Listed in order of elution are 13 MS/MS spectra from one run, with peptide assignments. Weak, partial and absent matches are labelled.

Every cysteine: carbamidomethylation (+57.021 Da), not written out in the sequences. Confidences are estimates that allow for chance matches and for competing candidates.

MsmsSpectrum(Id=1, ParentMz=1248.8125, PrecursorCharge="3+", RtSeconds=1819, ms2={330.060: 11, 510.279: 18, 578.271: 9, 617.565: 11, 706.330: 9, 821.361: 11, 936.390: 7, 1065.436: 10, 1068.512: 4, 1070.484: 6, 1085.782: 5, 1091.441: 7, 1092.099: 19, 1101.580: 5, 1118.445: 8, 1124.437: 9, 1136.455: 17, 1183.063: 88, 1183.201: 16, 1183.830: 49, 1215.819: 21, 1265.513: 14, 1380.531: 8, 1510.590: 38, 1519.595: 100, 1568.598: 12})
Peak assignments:
- b4, 510.279
- y6, 578.271
- y7, 706.330
- y8, 821.361
- y9, 936.390
- y10, 1065.436
- b9, 1070.484
- y11-H2O, 1118.445
- y11, 1136.455
- parent-H3PO4^3, 1215.819
- y12, 1265.513
- y13, 1380.531
- y28-H3PO4^2, 1568.598
Potential peptides:
1) FKPHPSNMMSKLS[Phospho]S[Phospho]EDEEEDEAEDDQSEASGK via the M+1 peak [very low, 25%]
2) FKPHPSNMMS[Phospho]KLS[Phospho]SEDEEEDEAEDDQSEASGK via the M+1 peak [very low, 25%]
3) FKPHPSNMMS[Phospho]KLSS[Phospho]EDEEEDEAEDDQSEASGK via the M+1 peak [very low, 25%]
4) FKPHPS[Phospho]NMMSKLS[Phospho]SEDEEEDEAEDDQSEASGK via the M+1 peak [very low, 5%]

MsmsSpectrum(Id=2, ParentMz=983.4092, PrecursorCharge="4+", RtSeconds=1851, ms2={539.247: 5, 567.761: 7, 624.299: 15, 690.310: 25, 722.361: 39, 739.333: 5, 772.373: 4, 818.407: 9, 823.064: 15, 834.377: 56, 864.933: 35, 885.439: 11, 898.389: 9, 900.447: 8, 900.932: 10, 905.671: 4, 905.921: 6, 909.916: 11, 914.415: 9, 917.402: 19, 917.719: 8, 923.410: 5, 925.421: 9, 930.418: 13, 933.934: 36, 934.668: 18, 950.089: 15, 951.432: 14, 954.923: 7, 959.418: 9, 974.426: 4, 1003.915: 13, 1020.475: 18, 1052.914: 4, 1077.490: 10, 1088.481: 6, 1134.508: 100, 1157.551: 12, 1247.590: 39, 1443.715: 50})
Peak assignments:
- y10^2, 539.247
- y11^2, 567.761
- y12^2, 624.299
- y6, 690.310
- y14^2, 722.361
- y7, 818.407
- y17^2, 864.933
- y18^2, 900.447
- y9, 1020.475
- y10, 1077.490
- y11, 1134.508
- y12, 1247.590
- y14, 1443.715
Potential peptides:
1) KTSIKS[Phospho]HMS[Phospho]GS[Phospho]PGPGGS[Phospho]NTAPSTPVIGGSDKPGMEEK [very low, 15%]
2) KTS[Phospho]IKS[Phospho]HMS[Phospho]GS[Phospho]PGPGGSNTAPSTPVIGGSDKPGMEEK [very low, 15%]
3) KT[Phospho]SIKSHMS[Phospho]GS[Phospho]PGPGGS[Phospho]NTAPSTPVIGGSDKPGMEEK [very low, 10%]
4) KTSIKS[Phospho]HMS[Phospho]GS[Phospho]PGPGGSNT[Phospho]APSTPVIGGSDKPGMEEK [very low, 5%]

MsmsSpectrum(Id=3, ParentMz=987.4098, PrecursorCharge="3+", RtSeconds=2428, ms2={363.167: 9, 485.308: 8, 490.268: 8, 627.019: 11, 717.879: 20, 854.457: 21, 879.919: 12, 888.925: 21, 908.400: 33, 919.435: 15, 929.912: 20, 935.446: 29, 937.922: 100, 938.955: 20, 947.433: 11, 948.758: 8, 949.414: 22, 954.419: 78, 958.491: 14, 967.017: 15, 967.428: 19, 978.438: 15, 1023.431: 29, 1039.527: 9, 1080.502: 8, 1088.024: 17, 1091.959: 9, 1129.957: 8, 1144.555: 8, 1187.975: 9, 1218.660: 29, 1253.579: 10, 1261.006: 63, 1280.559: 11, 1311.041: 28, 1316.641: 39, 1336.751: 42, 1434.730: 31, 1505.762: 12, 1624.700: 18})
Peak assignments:
- y4, 490.268
- y8, 908.400
- parent-H3PO4^3, 954.419
- y9, 1023.431
- y20-H3PO4^2, 1129.957
- y22-H3PO4^2, 1261.006
Potential peptides:
1) KLVFDDFCDSSNVS[Phospho]NKDSSEDDISR via the M+1 peak [very low, 35%]
2) KLVFDDFCDS[Phospho]SNVSNKDSSEDDISR via the M+1 peak [very low, 10%]
3) KLVFDDFCDSS[Phospho]NVSNKDSSEDDISR via the M+1 peak [very low, 10%]

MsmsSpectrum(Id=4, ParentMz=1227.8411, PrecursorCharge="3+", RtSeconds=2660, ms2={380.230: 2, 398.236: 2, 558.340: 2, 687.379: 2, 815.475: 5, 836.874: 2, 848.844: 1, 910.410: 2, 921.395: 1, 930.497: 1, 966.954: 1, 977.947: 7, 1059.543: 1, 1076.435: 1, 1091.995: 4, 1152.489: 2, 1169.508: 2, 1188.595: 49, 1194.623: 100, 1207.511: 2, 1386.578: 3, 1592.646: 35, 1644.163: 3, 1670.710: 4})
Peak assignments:
- y16^2, 921.395
- b20^2, 1169.508
- b10, 1207.511
Potential peptides:
1) NINDDFEMIDCDLEDATKTPDCSS[Phospho]GPVKEER via the M+1 peak [very low, 15%]
2) NINDDFEMIDCDLEDATKT[Phospho]PDCSSGPVKEER via the M+1 peak [very low, 15%]
3) NINDDFEMIDCDLEDATKTPDCS[Phospho]SGPVKEER via the M+1 peak [very low, 15%]
4) S[Phospho]CYRPRTSILCCPCQTTCSGSLGFRSSSCR [very low, 5%]

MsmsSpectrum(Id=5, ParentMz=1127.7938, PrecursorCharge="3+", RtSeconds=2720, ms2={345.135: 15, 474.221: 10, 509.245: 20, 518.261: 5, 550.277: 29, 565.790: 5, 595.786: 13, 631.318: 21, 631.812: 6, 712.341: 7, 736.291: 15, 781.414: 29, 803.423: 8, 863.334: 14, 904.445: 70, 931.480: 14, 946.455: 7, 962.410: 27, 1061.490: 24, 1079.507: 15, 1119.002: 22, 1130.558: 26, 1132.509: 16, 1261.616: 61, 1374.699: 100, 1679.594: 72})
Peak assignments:
- b5, 550.277
- b12^2, 631.318
- b8, 803.423
- b9, 931.480
- b12, 1261.616
- b13, 1374.699
Potential peptides:
1) MLPHAPGVQMQAIPEDAVHEDS[Phospho]GDEDGEDPD [low, 60%]

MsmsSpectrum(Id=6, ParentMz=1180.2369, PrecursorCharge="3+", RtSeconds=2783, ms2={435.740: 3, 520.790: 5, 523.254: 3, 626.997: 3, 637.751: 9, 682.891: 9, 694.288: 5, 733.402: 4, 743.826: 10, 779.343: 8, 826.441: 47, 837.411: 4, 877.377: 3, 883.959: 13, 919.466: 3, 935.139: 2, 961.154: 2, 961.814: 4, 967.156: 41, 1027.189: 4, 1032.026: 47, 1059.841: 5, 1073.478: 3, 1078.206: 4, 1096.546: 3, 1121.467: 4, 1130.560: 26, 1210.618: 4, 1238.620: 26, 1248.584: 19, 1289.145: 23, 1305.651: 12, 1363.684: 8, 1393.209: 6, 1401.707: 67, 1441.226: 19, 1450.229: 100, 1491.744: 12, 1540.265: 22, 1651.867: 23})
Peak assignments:
- y7^2, 435.740
- y9^2, 520.790
- y12^2, 682.891
- y13^2, 733.402
- y15^2, 826.441
- y16^2, 883.959
- y17^2, 919.466
- y19^2, 1032.026
- y20^2, 1096.546
- y24^2, 1238.620
- y25^2, 1289.145
- y27-NH3^2, 1393.209
- y27^2, 1401.707
- y28-H2O^2, 1441.226
- y28^2, 1450.229
- y29-H3PO4^2, 1491.744
- y30-H3PO4^2, 1540.265
- y15, 1651.867
Potential peptides:
1) TASTPT[Phospho]PPQTGGGLEPQAN[Deamidated]GETPQVAVIVRPDDR via the M+1 peak [moderate, 70%]

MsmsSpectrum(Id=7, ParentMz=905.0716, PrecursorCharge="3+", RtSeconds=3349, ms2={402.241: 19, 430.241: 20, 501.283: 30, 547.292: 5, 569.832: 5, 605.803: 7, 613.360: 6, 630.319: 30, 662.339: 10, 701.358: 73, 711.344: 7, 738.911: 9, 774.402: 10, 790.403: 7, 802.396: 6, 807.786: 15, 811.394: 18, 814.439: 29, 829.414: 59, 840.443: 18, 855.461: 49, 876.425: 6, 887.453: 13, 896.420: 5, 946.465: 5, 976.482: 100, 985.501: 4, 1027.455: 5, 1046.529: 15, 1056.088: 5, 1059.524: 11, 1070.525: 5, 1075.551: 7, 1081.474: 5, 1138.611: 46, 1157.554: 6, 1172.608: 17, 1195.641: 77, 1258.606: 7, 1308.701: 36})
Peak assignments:
- y4, 430.241
- y5, 501.283
- y6, 630.319
- y7, 701.358
- y8-H2O, 811.394
- y8, 829.414
- y9, 976.482
- y10, 1075.551
- b11, 1157.554
- y11, 1172.608
Potential peptides:
1) S[Phospho]NSAPLIHGLSDTS[Phospho]PVFQAEAPSAR via the M+1 peak [very low, 35%]
2) SNS[Phospho]APLIHGLSDTS[Phospho]PVFQAEAPSAR via the M+1 peak [very low, 20%]
3) S[Phospho]NSAPLIHGLSDT[Phospho]SPVFQAEAPSAR via the M+1 peak [very low, 5%]
4) S[Phospho]NSAPLIHGLS[Phospho]DTSPVFQAEAPSAR via the M+1 peak [very low, 5%]

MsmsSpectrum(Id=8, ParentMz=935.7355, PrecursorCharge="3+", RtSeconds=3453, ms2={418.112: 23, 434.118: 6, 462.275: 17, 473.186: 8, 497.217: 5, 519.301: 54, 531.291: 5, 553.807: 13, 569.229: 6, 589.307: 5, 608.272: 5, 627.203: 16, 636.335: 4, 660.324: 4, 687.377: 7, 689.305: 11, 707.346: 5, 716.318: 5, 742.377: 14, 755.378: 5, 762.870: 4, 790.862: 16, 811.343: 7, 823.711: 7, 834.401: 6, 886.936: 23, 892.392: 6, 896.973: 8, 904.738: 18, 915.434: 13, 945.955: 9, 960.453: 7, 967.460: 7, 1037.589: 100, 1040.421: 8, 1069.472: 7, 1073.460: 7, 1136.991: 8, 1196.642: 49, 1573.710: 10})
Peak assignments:
- y4, 462.275
- y9^2, 519.301
- y10-H3PO4^2, 553.807
- y6, 687.377
- y14^2, 790.862
- y9, 1037.589
Potential peptides:
1) M[Oxidation]EDLDQS[Phospho]PLVSSSDS[Phospho]PPRPQPAFK via the M+1 peak [low, 55%]

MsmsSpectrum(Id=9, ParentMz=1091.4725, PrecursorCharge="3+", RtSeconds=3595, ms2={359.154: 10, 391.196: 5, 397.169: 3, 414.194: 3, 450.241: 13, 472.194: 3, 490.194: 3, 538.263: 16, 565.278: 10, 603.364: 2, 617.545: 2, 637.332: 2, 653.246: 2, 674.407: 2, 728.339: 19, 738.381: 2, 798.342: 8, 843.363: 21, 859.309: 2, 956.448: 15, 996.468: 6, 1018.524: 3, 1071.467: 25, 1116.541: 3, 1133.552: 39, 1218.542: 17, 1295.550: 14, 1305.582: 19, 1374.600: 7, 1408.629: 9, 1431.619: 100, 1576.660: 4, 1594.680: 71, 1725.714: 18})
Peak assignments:
- y3, 391.196
- y4, 538.263
- b5, 603.364
- y5, 637.332
- b6, 674.407
- y6, 738.381
- y8, 996.468
- b9, 1018.524
- b10-NH3, 1116.541
- b10, 1133.552
- b22-H3PO4^2, 1218.542
- y11-H3PO4, 1295.550
- y12-H3PO4, 1408.629
Potential peptides:
1) RYGLLANTEDPTEM[Oxidation]ASLDS[Phospho]DEETVFESR via the M+1 peak [high, 85%]
Molecular formula: C133H208N35O57PS
Bond coverage: 9 of 27

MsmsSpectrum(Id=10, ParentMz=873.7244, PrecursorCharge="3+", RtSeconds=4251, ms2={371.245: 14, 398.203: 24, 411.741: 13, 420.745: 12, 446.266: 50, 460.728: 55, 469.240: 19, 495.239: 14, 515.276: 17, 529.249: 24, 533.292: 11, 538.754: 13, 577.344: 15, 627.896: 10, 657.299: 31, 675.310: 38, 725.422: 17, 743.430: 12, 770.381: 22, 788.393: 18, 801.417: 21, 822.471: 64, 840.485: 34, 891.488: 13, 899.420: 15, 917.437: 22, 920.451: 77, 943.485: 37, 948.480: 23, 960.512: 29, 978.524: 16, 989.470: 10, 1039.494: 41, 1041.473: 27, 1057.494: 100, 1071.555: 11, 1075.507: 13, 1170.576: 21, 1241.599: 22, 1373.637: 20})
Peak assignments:
- y8-H3PO4^2, 411.741
- y4, 446.266
- y8^2, 460.728
- y9-H3PO4^2, 495.239
- y5-H3PO4, 515.276
- y10-H3PO4^2, 538.754
- b6-H2O, 657.299
- b6, 675.310
- y7-H3PO4, 725.422
- b7-H2O, 770.381
- b7, 788.393
- y8-H3PO4, 822.471
- b8-H2O, 899.420
- b8, 917.437
- y8, 920.451
- y9-H3PO4, 989.470
- b10-H2O, 1057.494
- b10, 1075.507
- b11-H2O, 1170.576
Potential peptides:
1) TPS[Phospho]PLVLEGTIEQSS[Phospho]PPLS[Phospho]PTTK [moderate, 75%]
2) T[Phospho]PSPLVLEGTIEQSS[Phospho]PPLS[Phospho]PTTK [very low, 5%]
3) TPS[Phospho]PLVLEGTIEQS[Phospho]SPPLS[Phospho]PTTK [very low, 5%]

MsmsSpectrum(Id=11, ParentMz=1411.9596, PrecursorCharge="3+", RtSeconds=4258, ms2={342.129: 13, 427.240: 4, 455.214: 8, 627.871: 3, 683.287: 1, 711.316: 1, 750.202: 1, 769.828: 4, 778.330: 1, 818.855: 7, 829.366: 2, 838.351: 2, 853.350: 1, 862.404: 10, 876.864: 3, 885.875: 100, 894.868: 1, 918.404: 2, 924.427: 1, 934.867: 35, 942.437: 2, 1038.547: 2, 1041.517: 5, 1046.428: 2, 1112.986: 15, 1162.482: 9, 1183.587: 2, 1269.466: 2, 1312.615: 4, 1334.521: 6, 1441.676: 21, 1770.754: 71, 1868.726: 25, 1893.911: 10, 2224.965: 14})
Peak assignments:
- internal PDE, 342.129
- internal PDEI, 455.214
- y6, 778.330
- y16-H3PO4^2, 885.875
- y8-H3PO4, 918.404
- b9-H2O, 924.427
- y16^2, 934.867
- b9, 942.437
- b10, 1041.517
- y20-H3PO4^2, 1112.986
- y10-H3PO4, 1162.482
- b12, 1183.587
- b13, 1312.615
- y12-H3PO4, 1334.521
- b14, 1441.676
- y16-H3PO4, 1770.754
- y16, 1868.726
- y20-H3PO4, 2224.965
Potential peptides:
1) LGLGIDEDEVAAEEP[Oxidation]NAAVPDEIPPLEGDEDAS[Phospho]RMEEVD via the M+2 peak [low, 60%]
2) LGLGIDEDEVAAEEPNAAVP[Oxidation]DEIPPLEGDEDAS[Phospho]RMEEVD via the M+2 peak [very low, 25%]

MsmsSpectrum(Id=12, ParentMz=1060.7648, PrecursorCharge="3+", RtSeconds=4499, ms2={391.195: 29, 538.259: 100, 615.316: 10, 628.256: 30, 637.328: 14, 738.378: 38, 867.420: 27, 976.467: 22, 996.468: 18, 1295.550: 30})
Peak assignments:
- y3, 391.195
- y4, 538.259
- b6-NH3, 615.316
- y5, 637.328
- y6, 738.378
- y7, 867.420
- y8, 996.468
- y11-H3PO4, 1295.550
Potential peptides:
1) YGLLANTEDPTEMAS[Phospho]LDS[Phospho]DEETVFESR via the M+1 peak [low, 40%]
2) YGLLANTEDPT[Phospho]EMASLDS[Phospho]DEETVFESR via the M+1 peak [very low, 20%]
3) YGLLANT[Phospho]EDPTEMASLDS[Phospho]DEETVFESR via the M+1 peak [very low, 20%]

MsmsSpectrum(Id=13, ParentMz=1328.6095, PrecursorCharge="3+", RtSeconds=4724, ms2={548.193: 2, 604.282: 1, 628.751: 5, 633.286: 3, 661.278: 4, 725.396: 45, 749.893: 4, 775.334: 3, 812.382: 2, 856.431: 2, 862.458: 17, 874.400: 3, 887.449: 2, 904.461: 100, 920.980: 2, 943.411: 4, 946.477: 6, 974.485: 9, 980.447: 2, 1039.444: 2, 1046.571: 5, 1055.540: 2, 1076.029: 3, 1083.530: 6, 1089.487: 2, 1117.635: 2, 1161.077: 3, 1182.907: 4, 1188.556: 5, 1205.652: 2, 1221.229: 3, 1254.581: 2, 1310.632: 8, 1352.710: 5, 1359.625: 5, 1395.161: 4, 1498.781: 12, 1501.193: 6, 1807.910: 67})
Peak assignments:
- internal PPDFF, 604.282
- y7, 725.396
- y14^2, 749.893
- y8, 862.458
- y17^2, 904.461
- y19-H3PO4^2, 974.485
- y10, 1046.571
- y14, 1498.781
- y17, 1807.910
Potential peptides:
1) LLPNGDYLNVS[Phospho]PSDAVTTGT[Phospho]PPDFFSAALHPGGEPLR via the M+1 peak [very low, 15%]
2) LLPNGDYLNVS[Phospho]PS[Phospho]DAVTTGTPPDFFSAALHPGGEPLR via the M+1 peak [very low, 10%]
3) LLPNGDY[Phospho]LNVS[Phospho]PSDAVTTGTPPDFFSAALHPGGEPLR via the M+1 peak [very low, 5%]
4) LLPNGDYLNVS[Phospho]PSDAVT[Phospho]TGTPPDFFSAALHPGGEPLR via the M+1 peak [very low, 5%]

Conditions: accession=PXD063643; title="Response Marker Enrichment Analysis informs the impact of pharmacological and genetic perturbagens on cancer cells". Species sampled: Homo sapiens. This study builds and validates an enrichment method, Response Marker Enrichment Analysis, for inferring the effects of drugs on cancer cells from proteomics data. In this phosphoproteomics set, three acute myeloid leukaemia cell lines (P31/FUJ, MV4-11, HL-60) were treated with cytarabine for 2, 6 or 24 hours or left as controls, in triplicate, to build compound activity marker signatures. Conditions of this sample: strain: P31/FUJ; material: acute myeloid leukaemia cell line cells; health: acute myeloid leukaemia; extract: phosphopeptide enrichment (TiO2). Peptides were generated by digestion with trypsin. Mass spectrometer: Q Exactive.